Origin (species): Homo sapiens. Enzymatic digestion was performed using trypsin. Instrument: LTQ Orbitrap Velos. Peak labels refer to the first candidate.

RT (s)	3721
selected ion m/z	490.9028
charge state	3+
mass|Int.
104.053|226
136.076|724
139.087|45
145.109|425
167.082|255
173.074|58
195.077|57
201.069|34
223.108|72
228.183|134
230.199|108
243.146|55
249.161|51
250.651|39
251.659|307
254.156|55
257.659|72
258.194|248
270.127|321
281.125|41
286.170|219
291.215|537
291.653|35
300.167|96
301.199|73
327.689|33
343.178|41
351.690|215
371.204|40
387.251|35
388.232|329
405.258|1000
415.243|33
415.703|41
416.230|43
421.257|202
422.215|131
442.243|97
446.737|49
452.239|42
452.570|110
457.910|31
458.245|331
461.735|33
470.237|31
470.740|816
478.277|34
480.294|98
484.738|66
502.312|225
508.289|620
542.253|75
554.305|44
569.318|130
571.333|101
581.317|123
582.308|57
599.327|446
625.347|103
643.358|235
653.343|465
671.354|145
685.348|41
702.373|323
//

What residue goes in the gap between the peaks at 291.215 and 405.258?
The separation is 114.043, consistent with asparagine (N) at residue mass 114.043.

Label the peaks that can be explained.
291.22,y1
405.26,y2
502.31,y3
251.66,y3 2+
258.19,b1
421.26,b2
508.29,b3
671.35,b4
387.25,y2-H2O
388.23,y2-NH3
243.15,y3-NH3 2+
571.33,y4-H3PO4
286.17,y4-H3PO4 2+
702.37,y5-H3PO4
351.69,y5-H3PO4 2+
653.34,b4-H2O
230.20,a1
480.29,a3
643.36,a4
458.25,precursor-H3PO4 3+
104.05,Imm-M
136.08,Imm-Y
145.11,intact tag

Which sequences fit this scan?
1. [+144.1021]-IYSYMS[+79.9663]PNK[+144.1021] (confidence 99%)

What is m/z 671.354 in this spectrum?
The ion at m/z 671.354 is b4, corresponding to the first 4 residues (IYSY), charge 1+.

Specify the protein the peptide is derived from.
N-lysine methyltransferase KMT5A (KMT5A, Q9NQR1), residues 95 to 103.